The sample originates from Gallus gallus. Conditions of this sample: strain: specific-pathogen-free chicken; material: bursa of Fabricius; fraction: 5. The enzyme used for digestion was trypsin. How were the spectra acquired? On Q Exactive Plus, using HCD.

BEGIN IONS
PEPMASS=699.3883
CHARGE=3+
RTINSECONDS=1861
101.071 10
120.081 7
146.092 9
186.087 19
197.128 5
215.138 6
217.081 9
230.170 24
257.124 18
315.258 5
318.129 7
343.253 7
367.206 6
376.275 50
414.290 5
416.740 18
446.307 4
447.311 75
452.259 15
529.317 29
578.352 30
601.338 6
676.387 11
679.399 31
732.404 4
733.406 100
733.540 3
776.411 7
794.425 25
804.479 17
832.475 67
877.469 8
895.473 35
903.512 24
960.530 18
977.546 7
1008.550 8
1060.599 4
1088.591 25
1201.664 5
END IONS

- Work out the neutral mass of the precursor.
  M = (m/z − 1.00728) × 3 = 2095.143 Da.

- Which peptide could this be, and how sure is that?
  #1 [+229.1629]-LADFGVAGQLTDTMAK[+229.1629]	99%

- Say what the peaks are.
  - Imm-Q, 101.071
- Imm-F, 120.081
- int GQ, 186.087
- int LT-18, 197.128
- int LT, 215.138
- int TD, 217.081
- intact tag, 230.170
- int AGQ, 257.124
- a1, 315.258
- int TDT, 318.129
- b1, 343.253
- y1, 376.275
- b2, 414.290
- y2, 447.311
- b3, 529.317
- y3, 578.352
- b4, 676.387
- y4, 679.399
- b5, 733.406
- y5-18, 776.411
- y5, 794.425
- a6, 804.479
- b6, 832.475
- y6, 895.473
- b7, 903.512
- b8, 960.530
- y7, 1008.550
- a9, 1060.599
- b9, 1088.591
- b10, 1201.664